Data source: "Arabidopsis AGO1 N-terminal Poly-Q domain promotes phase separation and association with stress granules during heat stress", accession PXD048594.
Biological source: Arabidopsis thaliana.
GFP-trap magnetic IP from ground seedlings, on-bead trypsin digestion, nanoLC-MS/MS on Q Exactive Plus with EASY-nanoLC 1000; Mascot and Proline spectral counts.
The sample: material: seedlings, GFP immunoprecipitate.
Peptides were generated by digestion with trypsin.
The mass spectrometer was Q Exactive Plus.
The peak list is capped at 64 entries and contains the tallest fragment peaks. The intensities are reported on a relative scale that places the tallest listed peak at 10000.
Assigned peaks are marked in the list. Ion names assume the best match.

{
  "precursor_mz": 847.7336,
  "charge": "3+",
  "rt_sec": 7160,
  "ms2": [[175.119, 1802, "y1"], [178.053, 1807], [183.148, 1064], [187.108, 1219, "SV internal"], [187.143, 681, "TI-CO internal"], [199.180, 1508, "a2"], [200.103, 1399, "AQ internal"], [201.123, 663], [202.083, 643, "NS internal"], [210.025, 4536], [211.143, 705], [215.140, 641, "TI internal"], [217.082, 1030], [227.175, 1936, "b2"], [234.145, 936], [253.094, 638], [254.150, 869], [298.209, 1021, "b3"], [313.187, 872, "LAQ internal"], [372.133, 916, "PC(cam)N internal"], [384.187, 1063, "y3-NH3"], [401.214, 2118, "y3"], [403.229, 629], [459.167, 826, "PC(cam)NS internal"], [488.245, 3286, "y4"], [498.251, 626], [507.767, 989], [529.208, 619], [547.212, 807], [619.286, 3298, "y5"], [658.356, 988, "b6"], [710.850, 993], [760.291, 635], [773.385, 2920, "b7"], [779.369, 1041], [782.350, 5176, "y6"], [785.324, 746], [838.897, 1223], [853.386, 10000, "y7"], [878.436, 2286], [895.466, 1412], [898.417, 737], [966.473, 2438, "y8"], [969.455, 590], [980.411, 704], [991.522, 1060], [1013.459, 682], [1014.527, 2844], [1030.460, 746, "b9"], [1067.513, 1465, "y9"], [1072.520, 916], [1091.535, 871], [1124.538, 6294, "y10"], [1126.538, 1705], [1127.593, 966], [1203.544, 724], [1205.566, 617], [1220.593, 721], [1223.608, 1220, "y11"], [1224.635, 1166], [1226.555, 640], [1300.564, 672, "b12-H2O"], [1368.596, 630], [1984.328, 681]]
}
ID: ILAQTMDPC(cam)NSSVGTIAYMSPER, probability 0.99
Theoretical neutral mass: 2540.1709 Da
Explained intensity: 58%
Residues whose order the peaks leave open: Q4-M6, P8-C9, N10-S12, P21-E22